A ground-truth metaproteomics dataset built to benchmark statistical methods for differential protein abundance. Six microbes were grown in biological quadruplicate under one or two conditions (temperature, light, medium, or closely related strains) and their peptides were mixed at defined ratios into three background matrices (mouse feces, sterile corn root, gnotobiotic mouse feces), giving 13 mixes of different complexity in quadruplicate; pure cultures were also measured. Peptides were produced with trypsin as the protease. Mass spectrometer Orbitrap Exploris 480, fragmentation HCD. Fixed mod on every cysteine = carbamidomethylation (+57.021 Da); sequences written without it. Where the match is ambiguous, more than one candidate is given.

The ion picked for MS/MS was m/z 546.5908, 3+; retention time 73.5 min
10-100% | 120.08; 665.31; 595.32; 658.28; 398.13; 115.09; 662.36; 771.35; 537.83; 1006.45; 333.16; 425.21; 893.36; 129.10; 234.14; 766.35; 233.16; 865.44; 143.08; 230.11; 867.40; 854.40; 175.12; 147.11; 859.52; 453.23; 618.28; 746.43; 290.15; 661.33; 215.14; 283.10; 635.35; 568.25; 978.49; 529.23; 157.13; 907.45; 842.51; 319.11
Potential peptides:
* ARGEDELTTPDFMR 99%
Molecular formula: C68H108N20O25S
Monoisotopic mass: 1636.7515 Da
Order taken from the database: A1-D5, F12-M13
Labelled peaks: Imm-F (120.08); y5 (665.31); b6 (658.28); y5 2+ (333.16); y6 (766.35); y7 (867.40); b8-H2O (854.40); y1 (175.12); y3 (453.23); y4 (568.25); b5 (529.23)